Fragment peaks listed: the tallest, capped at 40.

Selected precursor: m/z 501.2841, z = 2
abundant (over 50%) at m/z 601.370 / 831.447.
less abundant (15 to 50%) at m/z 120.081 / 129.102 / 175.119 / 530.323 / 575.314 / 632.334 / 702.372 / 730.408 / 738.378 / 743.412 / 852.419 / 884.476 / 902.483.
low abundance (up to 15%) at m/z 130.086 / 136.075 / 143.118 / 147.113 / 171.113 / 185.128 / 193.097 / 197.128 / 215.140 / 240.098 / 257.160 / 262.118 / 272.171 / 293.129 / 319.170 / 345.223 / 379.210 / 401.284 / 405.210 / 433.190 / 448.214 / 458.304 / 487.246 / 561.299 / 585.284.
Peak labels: y1 +R at 175.12 | y3 +LL at 401.28 | y4 +E at 530.32 | y5 +A at 601.37 | y6 +E at 730.41 | y7 +T at 831.45 | y8 +A at 902.48 | b2 +VA at 171.11 | y4-NH3++ at 257.16 | y8-H2O at 884.48 | a2 at 143.12
Sequence: VATEAELLR (confident)
Mods: none | Chemical formula: C43H76N12O15 | Matched intensity: 47% | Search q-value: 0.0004
Probably mixed in: FNYGITER, charge 2, m/z 500.25; its peaks: b2 at 262.12 | y3 at 405.21 | y5 at 575.31 | y6 at 738.38 | y7 at 852.42

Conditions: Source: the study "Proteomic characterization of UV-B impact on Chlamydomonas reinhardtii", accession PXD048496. In terms of species, the sample is from Chlamydomonas reinhardtii. The peptides come from proteins digested with trypsin. Instrument used: Q Exactive HF.